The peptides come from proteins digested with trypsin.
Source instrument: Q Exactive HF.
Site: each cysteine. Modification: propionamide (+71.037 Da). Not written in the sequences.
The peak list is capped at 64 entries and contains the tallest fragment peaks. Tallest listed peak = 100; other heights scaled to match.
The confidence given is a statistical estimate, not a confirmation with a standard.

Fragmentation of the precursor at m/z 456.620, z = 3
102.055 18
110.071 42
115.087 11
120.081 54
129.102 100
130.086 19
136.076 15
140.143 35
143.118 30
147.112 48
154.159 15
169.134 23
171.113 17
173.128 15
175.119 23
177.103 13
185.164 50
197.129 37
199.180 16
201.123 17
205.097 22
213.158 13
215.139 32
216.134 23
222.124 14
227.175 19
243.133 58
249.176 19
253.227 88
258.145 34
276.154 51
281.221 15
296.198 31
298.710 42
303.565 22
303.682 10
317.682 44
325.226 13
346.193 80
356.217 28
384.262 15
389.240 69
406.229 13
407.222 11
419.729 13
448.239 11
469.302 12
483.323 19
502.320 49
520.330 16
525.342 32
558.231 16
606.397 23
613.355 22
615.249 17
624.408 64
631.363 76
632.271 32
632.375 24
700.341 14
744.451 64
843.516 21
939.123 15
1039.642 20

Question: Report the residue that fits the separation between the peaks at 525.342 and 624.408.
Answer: Taking the difference yields 99.066, in agreement with valine (V), residue mass 99.068.

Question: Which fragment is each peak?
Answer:
y1-H2O	129.102
y5	631.363
y3	389.240
b6	624.408
y6	744.451
y2	276.154
y4	502.320
y1	147.112
y2-H2O	258.145
b5	525.342
int PVV	296.198
int IEI	356.217
b6-H2O	606.397
y5-H2O	613.355
y7	843.516
y9	1039.642
y1-NH3	130.086
immonium E	102.055
b2	201.123
y9++	520.330
a2	173.128
int KPV	325.226
int IEII	469.302

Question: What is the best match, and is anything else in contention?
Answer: LSKPVVIEIIEK
Chance of being right: 99%

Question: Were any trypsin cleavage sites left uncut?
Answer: Missed cleavages: none.